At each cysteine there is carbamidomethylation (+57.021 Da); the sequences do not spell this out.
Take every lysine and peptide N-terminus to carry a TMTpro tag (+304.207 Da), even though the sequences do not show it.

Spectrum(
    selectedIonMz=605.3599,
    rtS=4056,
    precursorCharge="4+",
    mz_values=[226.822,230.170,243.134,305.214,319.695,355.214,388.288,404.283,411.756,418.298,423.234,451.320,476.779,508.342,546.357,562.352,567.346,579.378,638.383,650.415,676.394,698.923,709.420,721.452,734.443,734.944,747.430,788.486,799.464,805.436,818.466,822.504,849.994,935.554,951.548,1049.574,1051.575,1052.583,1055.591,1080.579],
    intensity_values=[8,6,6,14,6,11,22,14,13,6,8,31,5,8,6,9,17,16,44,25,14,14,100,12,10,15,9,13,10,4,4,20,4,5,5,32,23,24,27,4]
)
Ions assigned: y1 +K (451.320); y2 +Q (579.378); y3 +A (650.415); y4 +A (721.452); y8^2 (698.923); y9^2 +A (734.443); b1 +V (404.283); b2 +Y (567.346); b3 +A (638.383); b4 +A (709.420); b5 +I (822.504); b6 +E (951.548); y2-17 (562.352); int IE (243.134); int AGDK (676.394); tag ion (305.214); y9^2 isotope (734.944)
Sequence: VYAAIEAGDKAAAQK
Posterior probability: 0.99
Also possible: -
Modifications: only the fixed ones | Error: +0.2 ppm | Matched intensity: 59% | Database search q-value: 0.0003 | Measured neutral mass: 2417.410 Da | Stretches of unproven order: G8-A11

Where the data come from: The digest was prepared with trypsin. Mass spectrometer used: Orbitrap Fusion Lumos.